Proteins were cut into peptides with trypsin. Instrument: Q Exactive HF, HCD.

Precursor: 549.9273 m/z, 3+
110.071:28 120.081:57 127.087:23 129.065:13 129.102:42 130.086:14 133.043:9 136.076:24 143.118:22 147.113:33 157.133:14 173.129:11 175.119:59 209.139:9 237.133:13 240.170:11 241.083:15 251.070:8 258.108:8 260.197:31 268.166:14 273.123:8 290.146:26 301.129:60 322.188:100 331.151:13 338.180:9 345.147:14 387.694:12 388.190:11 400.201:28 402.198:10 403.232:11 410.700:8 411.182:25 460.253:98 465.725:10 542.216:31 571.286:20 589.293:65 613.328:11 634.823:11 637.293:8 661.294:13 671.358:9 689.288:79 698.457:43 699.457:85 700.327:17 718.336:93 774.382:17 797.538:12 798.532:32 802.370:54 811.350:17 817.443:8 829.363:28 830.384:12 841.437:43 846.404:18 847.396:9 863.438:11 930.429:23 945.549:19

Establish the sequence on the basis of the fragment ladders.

Precursor at m/z 549.9273 and 3+, hence neutral mass 1646.760 Da.

From the C-terminus, the y series, with water plus one proton (19.018) as its origin:
y1 175.119: +156.101 = R
y2 290.146: +115.027 = D
y3 403.232: +113.086 = L/I
y4 460.253: +57.021 = G
y5 589.293: +129.040 = E
y6 718.336: +129.043 = E
y7 846.404: +128.068 = Q
Last y ion to MH+: 801.36 = a stretch of undetermined residues

b ladder (N-terminus first), start = proton (1.007):
b ion 411.182: +410.175 = a stretch of undetermined residues
b ion 542.216: +131.034 = M
b ion 689.288: +147.072 = F
b ion 802.370: +113.082 = L/I
b ion 930.429: +128.059 = Q

That gives [gap 410.175]MFLQEEGLDR; these steps do not settle the rest. Read L as L or I.

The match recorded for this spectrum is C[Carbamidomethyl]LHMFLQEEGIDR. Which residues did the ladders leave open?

- C[Carbamidomethyl]LH: calculated 410.174, observed 410.175
The peptide's calculated mass is 1646.754 Da.

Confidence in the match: almost certain
Fragment assignments: 110.071 = imm. H; 120.081 = imm. F; 133.043 = a1; 175.119 = y1; 258.108 = internal QE; 273.123 = y2-NH3; 290.146 = y2; 345.147 = b5++; 403.232 = y3; 411.182 = b3; 460.253 = y4; 465.725 = b7++; 542.216 = b4; 571.286 = y5-H2O; 589.293 = y5; 661.294 = a5; 689.288 = b5; 700.327 = y6-H2O; 718.336 = y6; 774.382 = a6; 802.370 = b6; 829.363 = y7-NH3; 846.404 = y7; 930.429 = b7